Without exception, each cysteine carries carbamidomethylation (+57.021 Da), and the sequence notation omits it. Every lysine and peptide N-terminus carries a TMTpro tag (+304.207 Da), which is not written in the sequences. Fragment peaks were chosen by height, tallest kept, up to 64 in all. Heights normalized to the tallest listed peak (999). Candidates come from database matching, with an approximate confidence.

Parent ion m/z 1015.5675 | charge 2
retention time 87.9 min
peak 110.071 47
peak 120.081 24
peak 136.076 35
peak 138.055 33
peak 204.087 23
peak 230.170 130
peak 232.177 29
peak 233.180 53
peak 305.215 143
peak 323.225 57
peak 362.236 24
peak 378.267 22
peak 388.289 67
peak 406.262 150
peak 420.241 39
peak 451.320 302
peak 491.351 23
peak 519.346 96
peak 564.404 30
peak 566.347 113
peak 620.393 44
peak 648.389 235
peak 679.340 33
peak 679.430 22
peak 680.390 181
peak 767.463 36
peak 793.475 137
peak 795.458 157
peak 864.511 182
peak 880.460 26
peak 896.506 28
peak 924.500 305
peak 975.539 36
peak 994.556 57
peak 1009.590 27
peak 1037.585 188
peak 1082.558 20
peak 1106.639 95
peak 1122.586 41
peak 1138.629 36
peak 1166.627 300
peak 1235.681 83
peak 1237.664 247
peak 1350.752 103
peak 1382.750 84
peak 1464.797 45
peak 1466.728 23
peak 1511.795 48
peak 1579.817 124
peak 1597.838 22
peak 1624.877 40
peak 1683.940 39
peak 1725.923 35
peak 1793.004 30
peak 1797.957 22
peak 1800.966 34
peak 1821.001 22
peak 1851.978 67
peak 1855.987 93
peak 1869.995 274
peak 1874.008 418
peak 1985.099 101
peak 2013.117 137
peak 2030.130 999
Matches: {"TLEFELEALNDK": "99%"}
Mods: only the fixed ones
Precursor error: -1.2 ppm
Backbone bonds with an ion: 11 of 11
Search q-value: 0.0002
Organism: Rattus norvegicus
Assignments: 120.081 = immonium F, 305.215 = intact tag, 378.267 = a1, 406.262 = b1, 451.320 = y1, 491.351 = a2, 519.346 = b2, 566.347 = y2, 620.393 = a3, 648.389 = b3, 680.390 = y3, 767.463 = a4, 793.475 = y4, 795.458 = b4, 864.511 = y5, 896.506 = a5, 924.500 = b5, 975.539 = y6-H2O, 1009.590 = a6, 1037.585 = b6, 1106.639 = y7, 1138.629 = a7, 1166.627 = b7, 1235.681 = y8, 1237.664 = b8, 1350.752 = b9, 1382.750 = y9, 1464.797 = b10, 1511.795 = y10, 1579.817 = b11, 1624.877 = y11, 2030.130 = p

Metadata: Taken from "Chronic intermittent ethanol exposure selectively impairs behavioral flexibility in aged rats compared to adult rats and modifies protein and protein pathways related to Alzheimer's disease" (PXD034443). The sample derives from Rattus norvegicus. Sample details: material: hippocampus; time: young adult (8 weeks old at start); tmt mix: ethanol gavage and water gavage rats; fraction: 22. Proteins were proteolysed with trypsin. Instrument | Q Exactive HF.